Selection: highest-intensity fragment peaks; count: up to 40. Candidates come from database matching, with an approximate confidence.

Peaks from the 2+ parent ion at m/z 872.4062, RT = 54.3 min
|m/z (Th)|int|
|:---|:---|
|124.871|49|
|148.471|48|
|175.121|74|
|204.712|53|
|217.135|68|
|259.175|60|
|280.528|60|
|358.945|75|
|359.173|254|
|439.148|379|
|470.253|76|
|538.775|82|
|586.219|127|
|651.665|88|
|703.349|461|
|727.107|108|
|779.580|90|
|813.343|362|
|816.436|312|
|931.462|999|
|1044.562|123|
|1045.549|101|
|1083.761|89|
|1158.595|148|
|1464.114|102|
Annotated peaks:
y1: 175.121
y6: 703.349
y7: 816.436
y8: 931.462
y9: 1044.562
y10: 1158.595
b4: 439.148
b5: 586.219
b7: 813.343
internal-PFN: 359.173
Ranking:
- (-17.03)-QDDPFNIDLGQQSQR (98%)
Mods: cyclisation to pyroglutamate on the N-terminus
Formula: C73H110N22O28
Calculated mass: 1742.7860 Da
Error: +6.8 ppm
From protein: Mastermind-like protein 2 (MAML2, Q8IZL2)
Protein positions: 336-350
Organism: Homo sapiens
Observed mass: 1742.798 Da
Stretches of unproven order: Q1-P4, G10-Q14

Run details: The analysed material came from Homo sapiens. Protein cleavage by trypsin. The peptide ions were fragmented by HCD.